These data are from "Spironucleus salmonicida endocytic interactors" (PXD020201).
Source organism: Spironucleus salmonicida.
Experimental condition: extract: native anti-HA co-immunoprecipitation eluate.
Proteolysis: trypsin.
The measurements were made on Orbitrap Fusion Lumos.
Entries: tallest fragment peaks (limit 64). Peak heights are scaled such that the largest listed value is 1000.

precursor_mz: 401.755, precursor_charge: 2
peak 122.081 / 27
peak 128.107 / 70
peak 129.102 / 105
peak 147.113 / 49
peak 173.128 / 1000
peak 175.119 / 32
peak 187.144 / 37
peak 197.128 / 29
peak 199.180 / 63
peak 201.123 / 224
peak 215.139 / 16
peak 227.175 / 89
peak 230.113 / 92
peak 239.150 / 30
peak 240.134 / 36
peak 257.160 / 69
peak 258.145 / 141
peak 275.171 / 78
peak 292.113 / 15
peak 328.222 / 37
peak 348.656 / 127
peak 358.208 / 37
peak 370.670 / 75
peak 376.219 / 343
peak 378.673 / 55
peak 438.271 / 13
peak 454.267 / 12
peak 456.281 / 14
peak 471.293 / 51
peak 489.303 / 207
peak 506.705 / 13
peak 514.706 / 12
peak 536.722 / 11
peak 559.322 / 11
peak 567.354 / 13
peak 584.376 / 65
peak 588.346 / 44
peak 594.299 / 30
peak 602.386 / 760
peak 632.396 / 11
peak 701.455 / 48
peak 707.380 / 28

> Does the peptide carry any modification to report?
None.

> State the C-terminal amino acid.
Lysine, symbol K.

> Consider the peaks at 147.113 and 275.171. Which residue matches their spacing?
Here the gap is 128.058, a match for glutamine (Q) with its residue mass of 128.059.

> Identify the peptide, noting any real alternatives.
TVLLTQK
Assignment confidence: firm

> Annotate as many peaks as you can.
129.102,y1-H2O
147.113,y1
173.128,a2
187.144,internal LT-CO
197.128,internal LT-H2O
199.180,internal LL-CO
201.123,b2
215.139,internal LT
227.175,internal LL
230.113,internal TQ
257.160,y2-H2O
258.145,y2-NH3
275.171,y2
328.222,internal LLT
358.208,y3-H2O
376.219,y3
456.281,internal LLTQ
471.293,y4-H2O
489.303,y4
584.376,y5-H2O
602.386,y5
701.455,y6

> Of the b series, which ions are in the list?
b2.

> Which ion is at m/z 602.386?
The m/z 602.386 peak is y5, meaning the last 5 residues (LLTQK), charge 1+.

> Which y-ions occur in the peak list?
y1, y2, y3, y4, y5 and y6.

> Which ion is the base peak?
The ion a2 accounts for m/z 173.128: the first 2 residues (TV), charge 1+, minus CO.